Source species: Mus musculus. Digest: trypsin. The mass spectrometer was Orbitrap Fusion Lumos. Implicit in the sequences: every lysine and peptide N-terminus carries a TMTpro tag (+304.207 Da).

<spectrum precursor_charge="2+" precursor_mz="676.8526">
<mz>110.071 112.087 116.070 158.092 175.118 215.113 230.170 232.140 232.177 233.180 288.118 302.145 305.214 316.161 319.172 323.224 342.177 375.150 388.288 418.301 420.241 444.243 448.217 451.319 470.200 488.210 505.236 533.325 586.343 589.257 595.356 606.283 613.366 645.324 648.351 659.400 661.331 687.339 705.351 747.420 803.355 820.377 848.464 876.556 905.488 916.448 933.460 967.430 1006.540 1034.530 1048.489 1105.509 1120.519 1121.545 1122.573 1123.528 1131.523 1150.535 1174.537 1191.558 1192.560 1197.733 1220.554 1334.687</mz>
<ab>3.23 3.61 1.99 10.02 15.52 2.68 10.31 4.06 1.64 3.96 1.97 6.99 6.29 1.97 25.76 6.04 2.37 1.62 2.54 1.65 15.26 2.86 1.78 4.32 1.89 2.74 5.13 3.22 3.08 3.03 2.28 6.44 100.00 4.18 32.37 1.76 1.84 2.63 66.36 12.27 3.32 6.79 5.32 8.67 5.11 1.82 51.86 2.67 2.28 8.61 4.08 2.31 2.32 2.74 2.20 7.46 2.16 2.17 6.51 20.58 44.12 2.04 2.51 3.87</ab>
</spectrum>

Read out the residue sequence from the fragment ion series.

The neutral mass is 1351.691 Da for the 2+ precursor at m/z 676.8526.

y ions, from the C-terminus, starting at water plus a proton (19.018):
y1 175.118: +156.100 = R
y2 232.140: +57.022 = G
y3 319.172: +87.032 = S
y4 448.217: +129.045 = E
y5 505.236: +57.019 = G
y6 606.283: +101.047 = T
y7 705.351: +99.068 = V
y8 820.377: +115.026 = D
y9 933.460: +113.083 = L/I
Remainder from the last y ion to MH+: 419.24 = D with the terminal +304.21

The b series goes from the N-terminus, and its starting value is a proton (1.007):
b1 420.241: +419.234 = D with the terminal +304.21
b2 533.325: +113.084 = L/I
b3 648.351: +115.026 = D
b4 747.420: +99.069 = V
b5 848.464: +101.044 = T
b6 905.488: +57.024 = G
b7 1034.530: +129.042 = E
What is left from the last b ion to MH+ less water: 300.16 = a stretch that the mass alone does not identify

Matched peptide: DLDVTGESGR. Calculated mass: 1351.690 Da. These steps cannot tell L from I.

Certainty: almost certain
What each peak is:
- immonium R-NH3, 112.087
- y1-NH3, 158.092
- y1, 175.118
- y2-NH3, 215.113
- y2, 232.140
- int TGE, 288.118
- y3-NH3, 302.145
- cleaved tag, 305.214
- y3, 319.172
- int TGES, 375.150
- b1, 420.241
- y4, 448.217
- y5-NH3, 488.210
- y5, 505.236
- b2, 533.325
- y6-NH3, 589.257
- y6, 606.283
- b3, 648.351
- y7-H2O, 687.339
- y7, 705.351
- b4, 747.420
- y8-NH3, 803.355
- y8, 820.377
- b5, 848.464
- b6, 905.488
- y9, 933.460
- a7, 1006.540
- b7, 1034.530